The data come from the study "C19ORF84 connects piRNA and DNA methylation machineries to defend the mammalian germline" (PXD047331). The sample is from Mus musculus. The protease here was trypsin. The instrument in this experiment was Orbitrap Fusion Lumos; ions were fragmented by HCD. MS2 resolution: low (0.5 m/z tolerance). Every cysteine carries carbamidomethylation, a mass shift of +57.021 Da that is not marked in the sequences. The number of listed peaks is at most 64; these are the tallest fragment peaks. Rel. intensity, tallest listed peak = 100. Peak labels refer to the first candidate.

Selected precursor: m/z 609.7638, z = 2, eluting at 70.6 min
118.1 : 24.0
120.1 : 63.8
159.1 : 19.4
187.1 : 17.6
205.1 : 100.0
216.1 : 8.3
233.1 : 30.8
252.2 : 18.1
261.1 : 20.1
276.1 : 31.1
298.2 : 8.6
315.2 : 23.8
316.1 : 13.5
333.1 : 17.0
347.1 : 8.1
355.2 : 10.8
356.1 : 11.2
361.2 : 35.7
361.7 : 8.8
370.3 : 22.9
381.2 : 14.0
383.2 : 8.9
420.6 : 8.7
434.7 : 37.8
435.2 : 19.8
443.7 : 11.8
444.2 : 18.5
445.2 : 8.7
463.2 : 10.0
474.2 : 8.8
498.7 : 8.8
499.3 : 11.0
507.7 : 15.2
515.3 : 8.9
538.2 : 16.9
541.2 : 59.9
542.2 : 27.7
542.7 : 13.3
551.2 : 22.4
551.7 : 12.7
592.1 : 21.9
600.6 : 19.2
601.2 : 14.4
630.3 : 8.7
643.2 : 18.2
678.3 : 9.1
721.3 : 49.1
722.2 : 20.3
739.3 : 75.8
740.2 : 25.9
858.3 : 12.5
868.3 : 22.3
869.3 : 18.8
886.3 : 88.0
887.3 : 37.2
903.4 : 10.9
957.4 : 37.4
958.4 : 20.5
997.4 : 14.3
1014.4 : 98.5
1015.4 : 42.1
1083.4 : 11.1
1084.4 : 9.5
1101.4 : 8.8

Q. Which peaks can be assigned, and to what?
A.
mz,ion
118.1,y1
120.1,Imm-F
187.1,y2-H2O
205.1,y2
252.2,b2
315.2,y3-H2O
333.1,y3
370.3,b6²⁺
381.2,b3
463.2,y4-NH3
541.2,b4
542.2,b4+i
600.6,p-H2O²⁺
678.3,y6
721.3,b6-H2O
739.3,b6
740.2,b6+i
858.3,a7
868.3,b7-H2O
886.3,b7
887.3,b7+i
997.4,b8-NH3
1014.4,b8
1015.4,b8+i
1083.4,b9-H2O
1101.4,b9

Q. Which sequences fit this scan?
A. NHECPTFQSV
Match probability: 99%

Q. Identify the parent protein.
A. Secreted frizzled-related protein 1 (Sfrp1, Q8C4U3), residues 303 to 312.

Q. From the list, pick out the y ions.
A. y1, y2, y3 and y6.

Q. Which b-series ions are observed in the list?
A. b2, b3, b4, b6, b7, b8 and b9.

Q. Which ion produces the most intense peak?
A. The m/z 205.1 peak is y2, meaning the last 2 residues (SV), charge 1+.